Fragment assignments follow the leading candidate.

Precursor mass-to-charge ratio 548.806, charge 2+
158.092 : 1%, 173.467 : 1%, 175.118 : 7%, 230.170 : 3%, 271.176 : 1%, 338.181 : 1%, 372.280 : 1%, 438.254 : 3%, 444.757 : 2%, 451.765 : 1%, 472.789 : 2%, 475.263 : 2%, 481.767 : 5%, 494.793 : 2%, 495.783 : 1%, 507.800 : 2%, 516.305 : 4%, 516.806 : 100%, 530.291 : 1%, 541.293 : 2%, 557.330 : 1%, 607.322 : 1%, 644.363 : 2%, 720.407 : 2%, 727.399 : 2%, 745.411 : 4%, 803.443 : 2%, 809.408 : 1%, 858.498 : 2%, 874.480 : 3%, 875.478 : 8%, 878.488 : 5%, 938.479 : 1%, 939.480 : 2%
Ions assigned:
158.092 y1-NH3
175.118 y1
230.170 tag ion
271.176 y2-NH3
516.806 prec-CH4SO++
557.330 b3-CH4SO
607.322 y5
644.363 b4-CH4SO
720.407 y6
745.411 b5-CH4SO
809.408 b5
858.498 b6-CH4SO
Proposed sequence: [TMT6plex]-M[Oxidation]LMSTLR, probability 90%
Chemical formula: C43[13C]4H86N11[15N]O13S2
Monoisotopic mass: 1095.5983 Da
Bond coverage: 4 of 6
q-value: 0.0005
From protein: Branched-chain-amino-acid aminotransferase (CTHT_0062930, G0SE93)
Precursor neutral mass: 1095.597 Da

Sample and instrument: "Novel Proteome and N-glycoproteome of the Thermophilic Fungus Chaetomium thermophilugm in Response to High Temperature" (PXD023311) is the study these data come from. Origin (species): Thermochaetoides thermophila. The digest was prepared with trypsin. Tandem mass spectra were obtained on Q Exactive Plus by means of HCD fragmentation.